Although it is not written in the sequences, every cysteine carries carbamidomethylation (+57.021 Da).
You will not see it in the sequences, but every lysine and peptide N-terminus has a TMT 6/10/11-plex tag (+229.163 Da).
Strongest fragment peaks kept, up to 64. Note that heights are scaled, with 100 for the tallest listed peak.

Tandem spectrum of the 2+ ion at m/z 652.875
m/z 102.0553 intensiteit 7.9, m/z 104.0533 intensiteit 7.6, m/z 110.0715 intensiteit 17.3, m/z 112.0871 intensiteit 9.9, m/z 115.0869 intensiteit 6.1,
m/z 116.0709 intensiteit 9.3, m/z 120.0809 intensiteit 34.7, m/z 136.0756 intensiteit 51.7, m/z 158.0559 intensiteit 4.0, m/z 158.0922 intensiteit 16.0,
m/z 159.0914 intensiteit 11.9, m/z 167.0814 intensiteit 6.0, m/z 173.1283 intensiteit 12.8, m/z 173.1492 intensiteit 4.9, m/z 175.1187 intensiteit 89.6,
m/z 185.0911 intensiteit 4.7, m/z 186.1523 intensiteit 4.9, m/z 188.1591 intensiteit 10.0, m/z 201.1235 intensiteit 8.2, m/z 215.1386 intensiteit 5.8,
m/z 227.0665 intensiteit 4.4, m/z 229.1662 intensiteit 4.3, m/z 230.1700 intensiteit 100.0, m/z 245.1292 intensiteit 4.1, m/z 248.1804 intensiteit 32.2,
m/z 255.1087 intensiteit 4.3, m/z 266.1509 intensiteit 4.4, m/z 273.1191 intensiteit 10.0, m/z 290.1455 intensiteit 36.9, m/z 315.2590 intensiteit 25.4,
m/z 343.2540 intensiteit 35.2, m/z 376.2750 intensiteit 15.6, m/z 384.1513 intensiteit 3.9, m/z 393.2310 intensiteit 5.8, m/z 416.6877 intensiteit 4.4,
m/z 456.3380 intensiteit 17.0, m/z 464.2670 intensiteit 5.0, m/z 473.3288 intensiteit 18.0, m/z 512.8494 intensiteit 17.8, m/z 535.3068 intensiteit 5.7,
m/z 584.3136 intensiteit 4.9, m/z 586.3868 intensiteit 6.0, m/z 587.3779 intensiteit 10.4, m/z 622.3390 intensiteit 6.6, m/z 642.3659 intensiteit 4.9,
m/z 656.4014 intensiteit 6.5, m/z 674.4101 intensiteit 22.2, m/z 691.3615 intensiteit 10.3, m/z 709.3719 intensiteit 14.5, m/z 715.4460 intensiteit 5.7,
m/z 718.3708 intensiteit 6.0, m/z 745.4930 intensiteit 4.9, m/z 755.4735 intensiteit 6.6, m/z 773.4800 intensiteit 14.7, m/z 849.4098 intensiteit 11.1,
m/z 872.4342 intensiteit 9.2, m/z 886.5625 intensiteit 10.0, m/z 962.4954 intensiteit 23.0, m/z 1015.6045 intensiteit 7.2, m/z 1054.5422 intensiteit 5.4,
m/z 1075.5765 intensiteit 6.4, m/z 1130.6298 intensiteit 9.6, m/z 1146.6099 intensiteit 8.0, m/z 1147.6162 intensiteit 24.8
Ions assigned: imm E = 102.0553, imm M = 104.0533, imm R-NH3 = 112.0871, y1-NH3 = 158.0922, y1 = 175.1187, tag ion = 230.1700, y2-NH3 = 273.1191, y2 = 290.1455, a1 = 315.2590, b1 = 343.2540, b2 = 456.3380, b3 = 587.3779, b4-H2O = 656.4014, b4 = 674.4101, y6 = 718.3708, b5-H2O = 755.4735, b5 = 773.4800, y7 = 849.4098, b6 = 886.5625, y8 = 962.4954, b7 = 1015.6045, b8 = 1130.6298
Shortlist:
  IIMSVLEDR (high, 99%)
Modifications: only the fixed ones; Chemical formula: C54[13C]4H102N13[15N]O17S; Intensity explained: 53%; Cleavages seen: 8 of 8; Taxon: Bos taurus; Order not shown by the fragments: none

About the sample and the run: organism=Bos taurus. Conditions of this sample: material: serum. The protease used was trypsin. Analysis was carried out on Q Exactive.